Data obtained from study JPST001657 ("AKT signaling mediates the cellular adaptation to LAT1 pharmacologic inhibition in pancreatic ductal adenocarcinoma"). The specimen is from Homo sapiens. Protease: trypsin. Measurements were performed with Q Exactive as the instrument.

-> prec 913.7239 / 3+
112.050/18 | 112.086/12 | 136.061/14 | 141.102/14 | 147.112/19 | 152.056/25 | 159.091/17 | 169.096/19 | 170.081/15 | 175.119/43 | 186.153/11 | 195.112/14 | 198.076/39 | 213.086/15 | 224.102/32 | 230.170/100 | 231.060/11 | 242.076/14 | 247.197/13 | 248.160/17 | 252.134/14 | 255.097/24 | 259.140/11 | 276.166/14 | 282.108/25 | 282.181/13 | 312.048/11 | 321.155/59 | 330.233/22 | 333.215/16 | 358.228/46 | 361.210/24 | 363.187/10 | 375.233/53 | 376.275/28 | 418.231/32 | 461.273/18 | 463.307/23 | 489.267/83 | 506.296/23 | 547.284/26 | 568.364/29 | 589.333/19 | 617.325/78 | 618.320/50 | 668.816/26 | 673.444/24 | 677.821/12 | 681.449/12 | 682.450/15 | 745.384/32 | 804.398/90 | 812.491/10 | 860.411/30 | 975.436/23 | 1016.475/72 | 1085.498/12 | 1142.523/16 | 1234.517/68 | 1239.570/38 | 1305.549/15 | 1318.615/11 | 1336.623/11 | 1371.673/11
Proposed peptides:
1. [+229.1629]-MGAQQDDGSDAPPGS[+79.9663]PDWAGDVTR (99%)
Mass error: +0.6 ppm; Intensity explained: 64%; Protein: Rho guanine nucleotide exchange factor 17 (ARHGEF17, Q96PE2); Stretches of unproven order: G8-D10, P12-S15, P16-D17, G20-D21
Annotation: 112.086 = imm R-NH3, 141.102 = internal AP-CO, 159.091 = imm W, 169.096 = internal AP, 175.119 = y(1), 195.112 = internal PP, 213.086 = internal PD, 230.170 = cleaved tag, 231.060 = internal DD, 252.134 = internal PPG, 259.140 = y(2)-NH3, 276.166 = y(2), 333.215 = a(1), 361.210 = b(1), 375.233 = y(3), 418.231 = b(2), 461.273 = a(3), 489.267 = b(3), 547.284 = y(5), 589.333 = a(4), 617.325 = b(4), 618.320 = y(6), 668.816 = y(13)-H3PO4++, 745.384 = b(5), 804.398 = y(7), 860.411 = b(6), 975.436 = b(7), 1016.475 = y(9), 1085.498 = y(10)-H3PO4, 1142.523 = y(11)-H3PO4, 1234.517 = b(10), 1239.570 = y(12)-H3PO4, 1305.549 = b(11), 1336.623 = y(13)-H3PO4